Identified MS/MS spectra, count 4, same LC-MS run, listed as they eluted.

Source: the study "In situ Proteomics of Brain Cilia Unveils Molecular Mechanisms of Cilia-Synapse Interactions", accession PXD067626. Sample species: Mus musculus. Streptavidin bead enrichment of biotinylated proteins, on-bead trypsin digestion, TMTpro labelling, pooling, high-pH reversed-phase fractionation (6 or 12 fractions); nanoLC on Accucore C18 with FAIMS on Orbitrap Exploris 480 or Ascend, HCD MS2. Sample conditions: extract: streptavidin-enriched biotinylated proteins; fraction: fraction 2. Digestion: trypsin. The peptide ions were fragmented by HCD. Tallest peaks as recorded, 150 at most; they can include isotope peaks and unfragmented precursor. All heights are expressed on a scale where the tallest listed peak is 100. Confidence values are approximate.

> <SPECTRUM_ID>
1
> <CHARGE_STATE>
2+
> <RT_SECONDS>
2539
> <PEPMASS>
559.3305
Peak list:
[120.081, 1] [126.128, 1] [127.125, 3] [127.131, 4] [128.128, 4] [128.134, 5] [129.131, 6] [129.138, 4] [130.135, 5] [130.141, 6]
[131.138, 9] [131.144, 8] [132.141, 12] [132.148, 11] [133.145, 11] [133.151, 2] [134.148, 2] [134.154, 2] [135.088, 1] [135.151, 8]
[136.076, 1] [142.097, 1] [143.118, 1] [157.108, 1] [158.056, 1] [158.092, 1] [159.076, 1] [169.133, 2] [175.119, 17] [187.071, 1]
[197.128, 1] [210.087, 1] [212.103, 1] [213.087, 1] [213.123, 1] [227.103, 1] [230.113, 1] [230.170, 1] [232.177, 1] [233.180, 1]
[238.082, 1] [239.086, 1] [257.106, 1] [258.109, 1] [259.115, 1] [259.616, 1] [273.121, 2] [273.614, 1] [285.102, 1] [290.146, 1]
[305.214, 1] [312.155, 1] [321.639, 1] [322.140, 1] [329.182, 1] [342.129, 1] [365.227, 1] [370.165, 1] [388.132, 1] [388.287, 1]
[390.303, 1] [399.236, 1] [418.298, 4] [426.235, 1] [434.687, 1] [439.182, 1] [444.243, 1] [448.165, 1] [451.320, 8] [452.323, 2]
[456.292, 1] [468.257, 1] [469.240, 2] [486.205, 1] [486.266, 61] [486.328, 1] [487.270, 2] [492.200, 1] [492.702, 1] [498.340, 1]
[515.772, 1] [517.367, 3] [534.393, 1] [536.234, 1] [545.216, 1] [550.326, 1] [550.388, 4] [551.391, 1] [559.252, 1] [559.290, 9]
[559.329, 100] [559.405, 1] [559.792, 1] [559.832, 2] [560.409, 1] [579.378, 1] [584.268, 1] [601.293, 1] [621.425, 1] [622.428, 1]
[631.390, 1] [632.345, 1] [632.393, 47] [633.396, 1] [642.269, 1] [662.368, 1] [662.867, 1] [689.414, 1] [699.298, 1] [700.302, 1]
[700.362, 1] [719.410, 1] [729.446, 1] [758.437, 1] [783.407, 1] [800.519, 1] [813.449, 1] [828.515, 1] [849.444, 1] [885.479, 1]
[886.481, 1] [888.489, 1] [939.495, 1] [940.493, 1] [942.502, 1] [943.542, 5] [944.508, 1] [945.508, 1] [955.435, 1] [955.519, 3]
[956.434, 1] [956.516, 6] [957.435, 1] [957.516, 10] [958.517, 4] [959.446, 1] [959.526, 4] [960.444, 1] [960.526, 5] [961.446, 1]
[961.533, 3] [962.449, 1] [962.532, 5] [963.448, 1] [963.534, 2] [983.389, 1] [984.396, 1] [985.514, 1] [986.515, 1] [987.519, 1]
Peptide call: (tmtpro)-LVDPVDR, 98%
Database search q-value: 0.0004; Organism: Mus musculus; Precursor neutral mass: 1116.646 Da
Fragment ions: 175.119 y1+ +R, 290.146 y2+ +D, 486.266 y4+ +PV, 601.293 y5+ +D, 700.362 y6+ +V, 418.298 b1+ +(tmtpro)-L, 517.367 b2+ +V, 632.393 b3+ +D, 729.446 b4+ +P, 828.515 b5+ +V, 943.542 b6+ +D, 157.108 y1-H2O+, 158.092 y1-NH3+, 273.121 y2-NH3+, 468.257 y4-H2O+, 469.240 y4-NH3+, 584.268 y5-NH3+, 390.303 a1+, 800.519 a5+, 550.326 p-H2O++, 559.329 p++, 169.133 internal PV-CO, 197.128 internal PV, 213.087 internal DP, 312.155 internal VDP, 305.214 whole tag, 126.128 tag reporter, 127.125 tag reporter, 127.131 tag reporter, 128.128 tag reporter, 128.134 tag reporter, 129.131 tag reporter, 129.138 tag reporter, 130.135 tag reporter, 130.141 tag reporter, 131.138 tag reporter, 131.144 tag reporter, 132.141 tag reporter, 132.148 tag reporter, 133.145 tag reporter, 133.151 tag reporter, 134.148 tag reporter, 134.154 tag reporter, 135.151 tag reporter, 487.270 y4+ iso1, 559.832 p++ iso1, 633.396 b3+ iso1

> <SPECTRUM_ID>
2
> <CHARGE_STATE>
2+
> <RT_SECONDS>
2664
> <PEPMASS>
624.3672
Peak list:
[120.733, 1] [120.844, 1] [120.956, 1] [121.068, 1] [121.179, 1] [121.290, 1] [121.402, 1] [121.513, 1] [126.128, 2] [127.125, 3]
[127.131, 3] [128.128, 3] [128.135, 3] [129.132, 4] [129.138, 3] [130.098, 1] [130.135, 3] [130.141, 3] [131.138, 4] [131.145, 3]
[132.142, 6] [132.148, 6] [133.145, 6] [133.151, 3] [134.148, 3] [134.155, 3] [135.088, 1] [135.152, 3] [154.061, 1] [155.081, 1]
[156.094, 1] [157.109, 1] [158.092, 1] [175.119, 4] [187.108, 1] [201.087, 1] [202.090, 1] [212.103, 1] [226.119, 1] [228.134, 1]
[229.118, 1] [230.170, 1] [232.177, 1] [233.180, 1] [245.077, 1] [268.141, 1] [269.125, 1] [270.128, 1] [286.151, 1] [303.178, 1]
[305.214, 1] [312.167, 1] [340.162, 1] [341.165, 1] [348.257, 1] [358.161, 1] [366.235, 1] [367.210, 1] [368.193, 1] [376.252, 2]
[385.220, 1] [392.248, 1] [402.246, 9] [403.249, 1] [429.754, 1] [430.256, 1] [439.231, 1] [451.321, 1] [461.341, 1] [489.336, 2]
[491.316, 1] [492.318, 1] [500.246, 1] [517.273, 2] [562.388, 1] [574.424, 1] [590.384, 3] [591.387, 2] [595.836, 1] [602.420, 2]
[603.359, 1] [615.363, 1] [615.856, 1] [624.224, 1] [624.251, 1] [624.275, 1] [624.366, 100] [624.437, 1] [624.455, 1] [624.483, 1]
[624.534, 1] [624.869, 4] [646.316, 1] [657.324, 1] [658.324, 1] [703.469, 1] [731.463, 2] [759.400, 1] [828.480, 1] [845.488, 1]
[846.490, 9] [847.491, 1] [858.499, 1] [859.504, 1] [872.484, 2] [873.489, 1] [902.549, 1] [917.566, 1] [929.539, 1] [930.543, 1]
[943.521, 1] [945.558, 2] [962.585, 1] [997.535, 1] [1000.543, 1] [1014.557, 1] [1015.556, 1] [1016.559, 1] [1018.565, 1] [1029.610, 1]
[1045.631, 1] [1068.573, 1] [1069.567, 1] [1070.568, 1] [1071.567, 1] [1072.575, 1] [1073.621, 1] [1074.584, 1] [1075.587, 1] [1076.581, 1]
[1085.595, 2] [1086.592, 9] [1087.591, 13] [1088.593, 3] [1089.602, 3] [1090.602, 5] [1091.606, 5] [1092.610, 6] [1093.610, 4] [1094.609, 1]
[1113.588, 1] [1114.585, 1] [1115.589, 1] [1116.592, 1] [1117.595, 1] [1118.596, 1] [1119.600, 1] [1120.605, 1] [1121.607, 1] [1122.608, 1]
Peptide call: (tmtpro)-AIIEDVQR, 99%
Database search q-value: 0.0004; Organism: Mus musculus; Precursor neutral mass: 1246.720 Da
Fragment ions: 175.119 y1+ +R, 303.178 y2+ +Q, 402.246 y3+ +V, 517.273 y4+ +D, 646.316 y5+ +E, 759.400 y6+ +I, 872.484 y7+ +I, 376.252 b1+ +(tmtpro)-A, 489.336 b2+ +I, 602.420 b3+ +I, 731.463 b4+ +E, 846.490 b5+ +D, 945.558 b6+ +V, 1073.621 b7+ +Q, 157.109 y1-H2O+, 158.092 y1-NH3+, 286.151 y2-NH3+, 385.220 y3-NH3+, 500.246 y4-NH3+, 828.480 b5-H2O+, 348.257 a1+, 461.341 a2+, 574.424 a3+, 703.469 a4+, 917.566 a6+, 615.363 p-H2O++, 615.856 p-NH3++, 624.366 p++, 358.161 internal IED, 305.214 whole tag, 126.128 tag reporter, 127.125 tag reporter, 127.131 tag reporter, 128.128 tag reporter, 128.135 tag reporter, 129.132 tag reporter, 129.138 tag reporter, 130.135 tag reporter, 130.141 tag reporter, 131.138 tag reporter, 131.145 tag reporter, 132.142 tag reporter, 132.148 tag reporter, 133.145 tag reporter, 133.151 tag reporter, 134.148 tag reporter, 134.155 tag reporter, 135.152 tag reporter, 403.249 y3+ iso1, 847.491 b5+ iso1, 873.489 y7+ iso1

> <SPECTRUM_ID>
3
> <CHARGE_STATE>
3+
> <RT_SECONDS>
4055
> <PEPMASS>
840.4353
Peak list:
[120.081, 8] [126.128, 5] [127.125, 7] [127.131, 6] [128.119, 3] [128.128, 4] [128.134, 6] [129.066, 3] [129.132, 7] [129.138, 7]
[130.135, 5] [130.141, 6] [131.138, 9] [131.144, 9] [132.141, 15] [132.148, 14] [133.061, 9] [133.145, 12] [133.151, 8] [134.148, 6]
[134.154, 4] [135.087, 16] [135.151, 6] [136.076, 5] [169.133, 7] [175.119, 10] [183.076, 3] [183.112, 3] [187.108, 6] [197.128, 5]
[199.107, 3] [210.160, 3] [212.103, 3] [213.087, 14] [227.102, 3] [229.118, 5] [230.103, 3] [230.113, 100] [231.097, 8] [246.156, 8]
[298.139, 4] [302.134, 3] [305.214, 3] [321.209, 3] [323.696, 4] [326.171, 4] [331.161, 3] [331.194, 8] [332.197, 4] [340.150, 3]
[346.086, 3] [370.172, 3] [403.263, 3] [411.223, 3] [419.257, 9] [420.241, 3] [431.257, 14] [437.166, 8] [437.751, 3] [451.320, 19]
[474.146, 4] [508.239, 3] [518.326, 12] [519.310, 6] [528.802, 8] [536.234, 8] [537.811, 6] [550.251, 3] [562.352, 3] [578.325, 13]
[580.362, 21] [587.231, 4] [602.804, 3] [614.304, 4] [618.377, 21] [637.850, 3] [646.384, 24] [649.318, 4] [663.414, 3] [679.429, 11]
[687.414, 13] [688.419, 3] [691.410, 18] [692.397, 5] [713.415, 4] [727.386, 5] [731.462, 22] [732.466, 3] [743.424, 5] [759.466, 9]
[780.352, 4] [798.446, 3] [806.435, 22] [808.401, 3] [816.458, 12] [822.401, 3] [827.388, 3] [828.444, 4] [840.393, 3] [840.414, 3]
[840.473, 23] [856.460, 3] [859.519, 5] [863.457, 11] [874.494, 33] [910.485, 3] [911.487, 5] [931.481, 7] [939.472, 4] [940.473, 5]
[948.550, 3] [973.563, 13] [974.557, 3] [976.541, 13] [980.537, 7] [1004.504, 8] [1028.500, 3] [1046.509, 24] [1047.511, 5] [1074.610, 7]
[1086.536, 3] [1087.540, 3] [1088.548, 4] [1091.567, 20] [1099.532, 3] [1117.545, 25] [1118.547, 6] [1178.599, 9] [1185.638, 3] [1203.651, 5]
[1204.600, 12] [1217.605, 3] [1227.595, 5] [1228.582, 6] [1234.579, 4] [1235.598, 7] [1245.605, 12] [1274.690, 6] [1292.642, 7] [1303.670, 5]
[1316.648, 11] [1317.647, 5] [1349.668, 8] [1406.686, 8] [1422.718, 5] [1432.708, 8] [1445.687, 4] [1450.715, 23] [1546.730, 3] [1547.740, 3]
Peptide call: (tmtpro)-NVQLDVTEAQADDEGGTLIAR, 99%
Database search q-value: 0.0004; Organism: Mus musculus; Precursor neutral mass: 2518.284 Da
Fragment ions: 175.119 y1+ +R, 246.156 y2+ +A, 687.414 y7+, 816.458 y8+ +E, 931.481 y9+ +D, 1046.509 y10+ +D, 1117.545 y11+ +A, 1245.605 y12+ +Q, 1316.648 y13+ +A, 1445.687 y14+ +E, 1546.730 y15+ +T, 419.257 b1+ +(tmtpro)-N, 518.326 b2+ +V, 646.384 b3+ +Q, 759.466 b4+ +L, 874.494 b5+ +D, 973.563 b6+ +V, 1074.610 b7+ +T, 1203.651 b8+ +E, 1274.690 b9+ +A, 798.446 y8-H2O+, 1028.500 y10-H2O+, 1099.532 y11-H2O+, 1227.595 y12-H2O+, 1228.582 y12-NH3+, 614.304 y12-H2O++, 1185.638 b8-H2O+, 302.134 internal TEA, 305.214 whole tag, 126.128 tag reporter, 127.125 tag reporter, 127.131 tag reporter, 128.128 tag reporter, 128.134 tag reporter, 129.132 tag reporter, 129.138 tag reporter, 130.135 tag reporter, 130.141 tag reporter, 131.138 tag reporter, 131.144 tag reporter, 132.141 tag reporter, 132.148 tag reporter, 133.145 tag reporter, 133.151 tag reporter, 134.148 tag reporter, 134.154 tag reporter, 135.151 tag reporter, 688.419 y7+ iso1, 1047.511 y10+ iso1, 1118.547 y11+ iso1, 1317.647 y13+ iso1, 1547.740 y15+ iso1

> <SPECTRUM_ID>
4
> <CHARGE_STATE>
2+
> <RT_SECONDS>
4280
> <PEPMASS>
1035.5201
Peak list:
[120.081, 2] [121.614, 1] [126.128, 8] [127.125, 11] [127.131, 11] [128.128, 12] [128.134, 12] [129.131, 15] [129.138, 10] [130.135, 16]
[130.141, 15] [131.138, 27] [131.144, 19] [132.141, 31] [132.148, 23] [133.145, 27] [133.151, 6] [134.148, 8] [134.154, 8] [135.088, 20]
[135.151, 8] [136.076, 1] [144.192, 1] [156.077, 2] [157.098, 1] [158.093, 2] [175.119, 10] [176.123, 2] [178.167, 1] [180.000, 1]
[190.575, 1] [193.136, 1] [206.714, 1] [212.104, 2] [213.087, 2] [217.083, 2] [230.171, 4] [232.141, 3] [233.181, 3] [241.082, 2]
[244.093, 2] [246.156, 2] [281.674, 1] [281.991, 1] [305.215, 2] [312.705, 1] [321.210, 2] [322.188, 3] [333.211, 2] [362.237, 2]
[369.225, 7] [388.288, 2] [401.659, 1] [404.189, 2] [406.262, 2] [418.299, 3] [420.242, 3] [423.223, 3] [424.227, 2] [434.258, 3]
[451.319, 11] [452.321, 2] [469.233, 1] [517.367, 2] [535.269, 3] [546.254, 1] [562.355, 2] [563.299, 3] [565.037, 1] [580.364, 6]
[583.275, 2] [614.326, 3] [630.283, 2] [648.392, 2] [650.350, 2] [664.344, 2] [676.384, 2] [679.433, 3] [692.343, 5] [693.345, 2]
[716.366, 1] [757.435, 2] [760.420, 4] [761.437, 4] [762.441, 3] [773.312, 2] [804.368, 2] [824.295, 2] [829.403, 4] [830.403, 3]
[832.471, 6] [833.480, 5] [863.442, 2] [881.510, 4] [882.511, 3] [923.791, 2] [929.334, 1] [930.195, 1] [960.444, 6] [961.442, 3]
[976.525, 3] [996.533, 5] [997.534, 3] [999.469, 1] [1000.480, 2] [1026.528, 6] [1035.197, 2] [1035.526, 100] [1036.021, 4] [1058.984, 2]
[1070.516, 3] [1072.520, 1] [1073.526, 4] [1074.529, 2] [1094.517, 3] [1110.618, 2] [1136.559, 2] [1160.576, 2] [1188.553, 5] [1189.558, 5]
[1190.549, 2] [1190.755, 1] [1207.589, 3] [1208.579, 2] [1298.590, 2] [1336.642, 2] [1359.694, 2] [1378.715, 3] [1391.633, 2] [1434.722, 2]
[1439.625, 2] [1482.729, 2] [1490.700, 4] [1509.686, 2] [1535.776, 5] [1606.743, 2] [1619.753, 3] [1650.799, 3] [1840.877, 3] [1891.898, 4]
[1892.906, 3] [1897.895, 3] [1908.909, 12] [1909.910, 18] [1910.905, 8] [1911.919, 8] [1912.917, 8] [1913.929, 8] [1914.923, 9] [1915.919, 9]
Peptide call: (tmtpro)-DDTESLEIFQNEVAR, 99%
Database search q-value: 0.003; Organism: Mus musculus; Precursor neutral mass: 2069.026 Da
Fragment ions: 175.119 y1+ +R, 246.156 y2+ +A, 716.366 y6+, 863.442 y7+ +F, 976.525 y8+ +I, 1434.722 y12+, 1535.776 y13+ +T, 1650.799 y14+ +D, 420.242 b1+ +(tmtpro)-D, 535.269 b2+ +D, 1094.517 b7+, 1207.589 b8+ +I, 1482.729 b10+ +FQ, 158.093 y1-NH3+, 423.223 y7-H2O++, 1035.526 p++, 120.081 imm F, 305.215 whole tag, 126.128 tag reporter, 127.125 tag reporter, 127.131 tag reporter, 128.128 tag reporter, 128.134 tag reporter, 129.131 tag reporter, 129.138 tag reporter, 130.135 tag reporter, 130.141 tag reporter, 131.138 tag reporter, 131.144 tag reporter, 132.141 tag reporter, 132.148 tag reporter, 133.145 tag reporter, 133.151 tag reporter, 134.148 tag reporter, 134.154 tag reporter, 135.151 tag reporter, 176.123 y1+ iso1, 1036.021 p++ iso1